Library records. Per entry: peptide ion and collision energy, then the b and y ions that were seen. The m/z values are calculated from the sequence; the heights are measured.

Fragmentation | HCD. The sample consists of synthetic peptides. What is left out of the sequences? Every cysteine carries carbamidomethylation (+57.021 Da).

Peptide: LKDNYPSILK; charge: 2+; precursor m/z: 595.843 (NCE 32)
147.113 33 y1
242.186 28 b2
260.197 28 y2
357.213 12 b3
366.190 1 b6 2+
373.281 6 y3
409.706 1 b7 2+
460.313 5 y4
466.248 1 b8 2+
471.256 2 b4
475.253 1 y8 2+
522.790 1 b9 2+
539.301 73 y9 2+
557.366 58 y5
634.320 7 b5
720.429 16 y6
731.372 1 b6
818.404 11 b7
834.472 22 y7
931.488 18 b8
949.499 100 y8
1044.572 4 b9
1077.594 6 y9

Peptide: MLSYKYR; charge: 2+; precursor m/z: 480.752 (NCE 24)
175.119 3 y1
245.132 26 b2
315.174 1 y4 2+
332.164 6 b3
338.182 6 y2
358.690 36 y5 2+
415.232 25 y6 2+
466.277 10 y3
495.227 1 b4
623.322 1 b5
629.341 15 y4
716.373 100 y5
786.385 1 b6
829.457 19 y6

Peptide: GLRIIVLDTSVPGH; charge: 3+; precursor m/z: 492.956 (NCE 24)
156.077 16 y1
213.098 6 y2
277.195 6 b5 2+
299.153 10 y6 2+
310.151 100 y3
326.729 12 b6 2+
383.271 5 b7 2+
409.219 22 y4
440.784 12 b8 2+
491.308 9 b9 2+
496.251 24 y5
553.382 22 b5
597.299 21 y6
652.450 86 b6
712.326 32 y7
765.535 22 b7
825.410 7 y8
880.561 18 b8

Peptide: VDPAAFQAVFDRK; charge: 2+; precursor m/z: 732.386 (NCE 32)
147.113 3 y1
215.103 5 b2
303.214 12 y2
312.155 4 b3
383.193 5 b4
418.241 2 y3
454.230 8 b5
505.775 3 y8 2+
541.293 9 y9 2+
565.309 13 y4
576.812 5 y10 2+
601.298 4 b6
625.338 100 y11 2+
664.378 12 y5
682.852 6 y12 2+
729.357 2 b7
735.415 26 y6
800.394 3 b8
863.473 27 y7
1010.542 36 y8
1081.579 25 y9
1152.616 12 y10
1249.669 14 y11

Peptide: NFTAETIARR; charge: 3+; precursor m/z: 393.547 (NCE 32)
175.119 25 y1
201.632 2 y3 2+
258.174 4 y4 2+
262.119 4 b2
308.698 29 y5 2+
331.220 1 y2
363.166 1 b3
373.219 29 y6 2+
402.257 6 y3
408.738 100 y7 2+
459.262 83 y8 2+
515.341 3 y4
532.796 15 y9 2+
616.389 5 y5
745.432 2 y6
816.469 1 y7

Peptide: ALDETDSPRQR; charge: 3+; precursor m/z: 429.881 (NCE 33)
175.119 6 y1
185.128 9 b2
278.669 3 y4 2+
300.155 2 b3
303.178 2 y2
322.185 50 y5 2+
379.699 3 y6 2+
430.223 17 y7 2+
459.279 1 y3
494.744 35 y8 2+
530.246 1 b5
552.257 100 y9 2+
556.331 1 y4
557.262 1 b10 2+
608.799 10 y10 2+
643.363 1 y5
758.390 1 y6
859.438 1 y7

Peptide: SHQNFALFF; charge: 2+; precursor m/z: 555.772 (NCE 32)
166.086 96 y1
225.098 14 b2
313.155 79 y2
353.157 12 b3
614.268 26 b5
685.305 100 b6
798.389 63 b7
945.458 15 b8

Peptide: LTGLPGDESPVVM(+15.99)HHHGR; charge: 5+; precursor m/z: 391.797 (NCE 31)
175.119 33 y1
215.139 46 b2
232.140 52 y2
253.633 29 y4 2+
272.160 65 b3
322.162 60 y5 2+
330.168 6 y8 3+
362.519 57 y9 3+
369.199 98 y3
385.245 53 b4
395.680 27 y6 2+
445.214 87 y7 2+
494.748 48 y8 2+
506.258 100 y4
543.275 57 y9 2+
586.791 19 y10 2+
643.317 61 y5
651.312 5 y11 2+
654.346 6 b7
790.353 17 y6
889.421 9 y7

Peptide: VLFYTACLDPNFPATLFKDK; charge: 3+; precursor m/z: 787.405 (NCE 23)
213.160 69 b2
360.228 27 b3
460.266 8 y8 2+
523.292 7 b4
533.800 2 y9 2+
537.303 3 y4
624.339 4 b5
639.348 25 y11 2+
695.376 6 b6
696.862 8 y12 2+
753.404 8 y13 2+
833.419 26 y14 2+
868.937 39 y15 2+
919.461 61 y16 2+
1000.993 55 y17 2+
1074.527 100 y18 2+
1083.518 4 b9
1131.069 8 y19 2+
1277.689 12 y11
1294.614 2 b11

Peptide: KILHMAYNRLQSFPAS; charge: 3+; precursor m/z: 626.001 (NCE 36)
106.050 52 y1
177.087 6 y2
242.186 4 b2
246.668 3 b4 2+
274.140 91 y3
312.189 2 b5 2+
347.707 4 b6 2+
355.270 12 b3
421.208 4 y4
429.239 2 b7 2+
492.329 29 b4
564.311 15 b9 2+
620.853 13 b10 2+
623.370 11 b5
636.299 1 y6
684.882 41 b11 2+
694.407 6 b6
728.398 100 b12 2+
801.932 99 b13 2+
850.459 10 b14 2+
885.977 9 b15 2+

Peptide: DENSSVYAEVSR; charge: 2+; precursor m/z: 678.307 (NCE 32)
175.119 7 y1
245.077 39 b2
262.151 11 y2
359.120 16 b3
361.219 14 y3
362.685 1 y6 2+
412.219 1 y7 2+
446.152 9 b4
490.262 15 y4
533.184 2 b5
561.299 35 y5
632.252 1 b6
724.362 100 y6
823.431 41 y7
910.463 44 y8
997.495 26 y9
1111.538 18 y10